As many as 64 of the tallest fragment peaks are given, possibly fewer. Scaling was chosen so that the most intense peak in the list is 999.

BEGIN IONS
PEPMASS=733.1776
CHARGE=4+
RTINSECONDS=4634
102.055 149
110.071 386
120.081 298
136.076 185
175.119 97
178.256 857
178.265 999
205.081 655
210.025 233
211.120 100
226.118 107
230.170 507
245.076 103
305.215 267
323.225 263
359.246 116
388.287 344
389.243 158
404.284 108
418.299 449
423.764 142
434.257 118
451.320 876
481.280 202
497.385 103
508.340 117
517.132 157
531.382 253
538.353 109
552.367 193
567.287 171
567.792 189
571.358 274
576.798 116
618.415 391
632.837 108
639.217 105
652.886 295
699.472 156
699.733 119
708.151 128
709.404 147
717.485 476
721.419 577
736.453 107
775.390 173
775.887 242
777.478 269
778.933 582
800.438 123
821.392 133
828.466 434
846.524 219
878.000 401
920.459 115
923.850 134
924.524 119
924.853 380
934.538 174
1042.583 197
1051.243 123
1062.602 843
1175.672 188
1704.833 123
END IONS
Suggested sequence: [TMTpro]-LISVETDIVVDHYK[TMTpro]EEK[TMTpro]
Probability correct: 99%
Formula: C114[13C]21H220N24[15N]6O40; Theoretical neutral mass: 2928.6630 Da; Error: +6.2 ppm; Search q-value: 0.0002
Marked peaks:
451.32,y1
1062.60,b7
778.93,y7(2+)
721.42,y6(2+)
717.49,b4
418.30,b1
828.47,y8(2+)
878.00,y9(2+)
618.42,b3
110.07,immonium H
652.89,y5(2+)
571.36,y4(2+)
305.22,tag ion
531.38,b2
846.52,b5
481.28,y6(3+)
1042.58,y12(2+)
1175.67,b8
136.08,immonium Y
934.54,y10(2+)
699.47,b4-H2O
102.06,immonium E
709.40,y3
800.44,y15(3+)

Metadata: Organism(s): Mus musculus. Protease: trypsin. Note that the data were acquired on Orbitrap Fusion Lumos with HCD fragmentation.